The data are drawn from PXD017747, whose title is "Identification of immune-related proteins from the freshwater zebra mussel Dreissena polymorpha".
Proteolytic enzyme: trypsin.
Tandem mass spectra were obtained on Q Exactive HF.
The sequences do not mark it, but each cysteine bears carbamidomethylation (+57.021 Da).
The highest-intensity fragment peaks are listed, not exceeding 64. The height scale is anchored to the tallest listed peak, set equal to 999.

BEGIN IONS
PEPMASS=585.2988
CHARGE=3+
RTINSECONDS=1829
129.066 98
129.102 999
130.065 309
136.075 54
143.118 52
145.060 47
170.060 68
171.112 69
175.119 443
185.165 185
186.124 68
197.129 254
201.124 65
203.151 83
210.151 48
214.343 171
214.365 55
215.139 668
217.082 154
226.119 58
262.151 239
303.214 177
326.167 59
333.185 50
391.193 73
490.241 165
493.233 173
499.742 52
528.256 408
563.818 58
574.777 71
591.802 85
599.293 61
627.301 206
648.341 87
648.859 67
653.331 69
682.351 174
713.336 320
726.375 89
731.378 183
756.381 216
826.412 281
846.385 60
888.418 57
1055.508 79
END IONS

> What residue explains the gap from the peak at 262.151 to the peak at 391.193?
The step is 129.042; glutamate (E) has residue mass 129.043 and matches it.

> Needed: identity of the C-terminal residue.
Residue: arginine (R).

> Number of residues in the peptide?
Peptide length = 15 residues.

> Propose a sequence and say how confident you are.
  EITDLNNKLNAHESR, probability 99%

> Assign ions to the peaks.
175.119: y1; 262.151: y2; 391.193: y3; 528.256: y4; 599.293: y5; 713.336: y6; 826.412: y7; 591.802: y10²⁺; 648.341: y11²⁺; 756.381: y13²⁺; 682.351: b12²⁺; 326.167: b3-H2O; 215.139: a2; 217.082: internal TD

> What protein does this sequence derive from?
Uncharacterized protein (DPMN_184433, A0A9D4I7D7), residues 87 to 101; it is shared, with other genes numbering 1.

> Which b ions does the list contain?
b12.